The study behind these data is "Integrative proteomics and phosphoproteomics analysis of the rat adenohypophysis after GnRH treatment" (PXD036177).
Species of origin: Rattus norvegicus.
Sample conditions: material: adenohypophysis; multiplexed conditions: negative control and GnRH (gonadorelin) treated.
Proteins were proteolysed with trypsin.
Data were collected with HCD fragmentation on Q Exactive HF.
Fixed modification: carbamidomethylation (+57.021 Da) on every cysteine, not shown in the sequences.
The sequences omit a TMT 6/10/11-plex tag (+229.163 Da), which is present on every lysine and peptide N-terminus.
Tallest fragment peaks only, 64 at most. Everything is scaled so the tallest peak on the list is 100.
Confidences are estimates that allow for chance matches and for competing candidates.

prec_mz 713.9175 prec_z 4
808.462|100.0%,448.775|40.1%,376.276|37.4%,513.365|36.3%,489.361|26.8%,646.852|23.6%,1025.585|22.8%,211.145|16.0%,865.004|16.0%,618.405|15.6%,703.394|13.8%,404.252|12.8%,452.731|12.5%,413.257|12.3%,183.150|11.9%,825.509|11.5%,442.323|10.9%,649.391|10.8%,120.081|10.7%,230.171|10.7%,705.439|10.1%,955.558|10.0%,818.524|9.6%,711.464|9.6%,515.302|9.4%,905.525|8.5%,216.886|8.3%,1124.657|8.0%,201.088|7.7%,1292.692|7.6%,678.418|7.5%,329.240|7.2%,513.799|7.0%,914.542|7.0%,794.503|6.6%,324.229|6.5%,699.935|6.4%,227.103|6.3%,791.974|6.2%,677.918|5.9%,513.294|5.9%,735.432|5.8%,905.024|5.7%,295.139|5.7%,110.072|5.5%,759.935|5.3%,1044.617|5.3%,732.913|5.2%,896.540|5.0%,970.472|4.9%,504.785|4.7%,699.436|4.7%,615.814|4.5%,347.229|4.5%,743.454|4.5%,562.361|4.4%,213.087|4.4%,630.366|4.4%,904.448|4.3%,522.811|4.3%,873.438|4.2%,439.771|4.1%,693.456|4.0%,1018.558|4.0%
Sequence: VIAPTNAEVLPILPEPESLELK and a sodium ion in place of a proton (+21.982 Da), position not fixed by the fragments, 0.90
Source protein: MAP kinase-activating death domain protein (Madd, O08873) | Protein's organism: Rattus norvegicus
Peaks accounted for: 808.46 y12(2+) | 376.28 y1 | 513.37 b3 | 489.36 y2 | 646.85 y9(2+) | 1025.59 b8 | 211.15 internal LP | 865.00 y13(2+) | 618.41 y3 | 703.39 y10(2+) | 183.15 internal LP-CO | 825.51 b6 | 442.32 b2 | 230.17 whole tag | 818.52 y5 | 711.46 b5 | 905.53 y14-H2O(2+) | 1124.66 b9 | 201.09 internal AE | 1292.69 y9 | 329.24 b1 | 914.54 y14(2+) | 324.23 internal LPI | 227.10 internal PE | 759.94 y11(2+) | 1044.62 y7 | 896.54 b7 | 522.81 y7(2+) | 693.46 b5-H2O